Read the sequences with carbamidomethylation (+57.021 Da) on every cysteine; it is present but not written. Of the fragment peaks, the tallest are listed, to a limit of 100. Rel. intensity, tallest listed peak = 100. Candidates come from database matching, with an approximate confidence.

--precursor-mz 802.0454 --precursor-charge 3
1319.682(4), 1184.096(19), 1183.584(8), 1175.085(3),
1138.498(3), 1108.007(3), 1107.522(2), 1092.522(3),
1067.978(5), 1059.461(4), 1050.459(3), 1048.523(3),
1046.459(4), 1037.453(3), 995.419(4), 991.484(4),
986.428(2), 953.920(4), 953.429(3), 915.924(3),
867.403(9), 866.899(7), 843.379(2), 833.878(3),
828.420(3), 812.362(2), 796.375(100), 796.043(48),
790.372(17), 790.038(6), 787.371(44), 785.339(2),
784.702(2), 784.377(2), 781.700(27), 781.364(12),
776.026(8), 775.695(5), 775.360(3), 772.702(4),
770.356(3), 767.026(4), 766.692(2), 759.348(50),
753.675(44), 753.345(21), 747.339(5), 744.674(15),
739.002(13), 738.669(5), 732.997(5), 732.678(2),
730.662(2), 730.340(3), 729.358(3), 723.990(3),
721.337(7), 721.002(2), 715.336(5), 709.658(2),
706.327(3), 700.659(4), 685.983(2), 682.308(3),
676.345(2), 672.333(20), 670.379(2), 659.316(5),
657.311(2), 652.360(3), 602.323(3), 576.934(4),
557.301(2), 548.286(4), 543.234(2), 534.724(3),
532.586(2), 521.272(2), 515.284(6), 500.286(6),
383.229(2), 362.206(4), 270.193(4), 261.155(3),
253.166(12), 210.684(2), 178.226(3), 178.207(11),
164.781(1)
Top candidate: LRTEGDGVYTLNNEKQWTNK, carrying a calcium ion in place of two protons (+37.947 Da) at an undetermined site 90%
Observed mass: 2403.114 Da
Peak identities:
796.375 parent-NH3^3
796.043 parent-H2O^3
672.333 b6
253.166 b2-NH3
867.403 y14^2+i
866.899 y14^2
500.286 b4
1067.978 y18^2
659.316 y5-NH3
270.193 b2
1059.461 y18-NH3^2
991.484 b9
362.206 y3
1319.682 b12
548.286 y4
261.155 y2
828.420 b8
729.358 b7
534.724 y8-NH3^2
1092.522 b10
953.429 y7-H2O
676.345 y5
557.301 b5
543.234 y8^2

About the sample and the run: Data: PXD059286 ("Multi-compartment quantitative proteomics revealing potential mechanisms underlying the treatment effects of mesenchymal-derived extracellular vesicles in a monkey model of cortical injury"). The sample derives from Macaca mulatta. High Select depletion of abundant plasma proteins, detergent-cocktail extraction, precipitation and on-pellet trypsin digestion (SEPOD); nano-LC on 65 cm CSH C18 column, 180 min gradient, Orbitrap Fusion Lumos DDA, 240k MS1, HCD MS2 in Orbitrap. Conditions of this sample: material: depleted plasma; health: cortical injury of primary motor cortex; time: 14 days after injury (before second infusion). The digesting enzyme was trypsin. Which instrument and fragmentation? Orbitrap Fusion Lumos and HCD.